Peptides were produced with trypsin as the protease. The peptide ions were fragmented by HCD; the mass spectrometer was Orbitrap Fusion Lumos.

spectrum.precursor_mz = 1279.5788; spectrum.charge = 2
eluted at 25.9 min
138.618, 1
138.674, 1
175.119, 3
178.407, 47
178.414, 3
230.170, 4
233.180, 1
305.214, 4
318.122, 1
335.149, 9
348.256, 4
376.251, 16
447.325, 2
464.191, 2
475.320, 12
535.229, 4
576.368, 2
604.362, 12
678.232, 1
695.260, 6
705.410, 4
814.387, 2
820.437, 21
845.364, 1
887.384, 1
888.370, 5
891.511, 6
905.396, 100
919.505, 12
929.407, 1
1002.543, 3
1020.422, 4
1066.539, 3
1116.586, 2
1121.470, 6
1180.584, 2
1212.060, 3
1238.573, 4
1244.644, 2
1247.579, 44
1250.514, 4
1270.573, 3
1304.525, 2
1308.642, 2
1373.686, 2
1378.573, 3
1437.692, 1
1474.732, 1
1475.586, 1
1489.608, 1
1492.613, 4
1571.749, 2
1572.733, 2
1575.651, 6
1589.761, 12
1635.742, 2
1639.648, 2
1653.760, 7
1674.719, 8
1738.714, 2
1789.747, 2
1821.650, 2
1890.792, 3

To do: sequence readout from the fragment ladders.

The precursor's neutral mass is 2557.143 Da, given m/z 1279.5788 and charge 2+.

Reading the y ions from the C-terminus, with water plus a proton (19.018) as the start:
y1 175.119: +156.101 = R
y2 335.149: +160.030 = C(+57.02)
y3 464.191: +129.042 = E
y4 535.229: +71.038 = A
y5 695.260: +160.031 = C(+57.02)
y7 905.396: +210.136 = maybe L/I + P; order not shown
y8 1020.422: +115.026 = D
y9 1121.470: +101.048 = T
y10 1250.514: +129.044 = E
y11 1378.573: +128.059 = Q
y12 1492.613: +114.040 = N
y13 1639.648: +147.035 = M(+15.99)
y14 1738.714: +99.066 = V
From the end of the y ladder to the whole peptide (MH+): 819.44 = an unread stretch

b ladder, starting at 1.007 for a proton, read from the N-terminus:
b1 376.251: +375.244 = A with the terminal +304.21
b2 475.320: +99.069 = V
b3 604.362: +129.042 = E
b4 705.410: +101.048 = T
b5 820.437: +115.027 = D
b6 919.505: +99.068 = V
b7 1066.539: +147.034 = M(+15.99)
b8 1180.584: +114.045 = N
b9 1308.642: +128.058 = Q
b10 1437.692: +129.050 = E
b12 1653.760: +216.068 = maybe D + T, or E + S; order not shown

Together the steps give (+304.21)-AVETDVM(+15.99)NQETD<gap 210.136>C(+57.02)AEC(+57.02)R, with each open stretch written as its mass.

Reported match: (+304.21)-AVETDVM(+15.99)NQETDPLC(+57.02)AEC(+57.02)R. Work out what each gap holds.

Gap 210.136 -> PL (210.137)
The peptide's calculated mass is 2557.142 Da.

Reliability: high, 99%
Marked peaks: 175.119 y1, 305.214 intact tag, 318.122 y2-NH3, 335.149 y2, 348.256 a1, 376.251 b1, 447.325 a2, 464.191 y3, 475.320 b2, 535.229 y4, 576.368 a3, 604.362 b3, 678.232 y5-NH3, 695.260 y5, 705.410 b4, 820.437 b5, 887.384 y7-H2O, 888.370 y7-NH3, 891.511 a6, 905.396 y7, 919.505 b6, 1002.543 b7-CH4SO, 1020.422 y8, 1066.539 b7, 1116.586 b8-CH4SO, 1121.470 y9, 1180.584 b8, 1244.644 b9-CH4SO, 1247.579 precursor-CH4SO 2+, 1250.514 y10, 1270.573 precursor-H2O 2+, 1308.642 b9, 1373.686 b10-CH4SO, 1378.573 y11, 1437.692 b10, 1474.732 b11-CH4SO, 1475.586 y12-NH3, 1492.613 y12, 1575.651 y13-CH4SO, 1589.761 b12-CH4SO, 1635.742 b12-H2O, 1639.648 y13, 1653.760 b12, 1674.719 y14-CH4SO, 1738.714 y14, 1789.747 y15-CH4SO, 1890.792 y16-CH4SO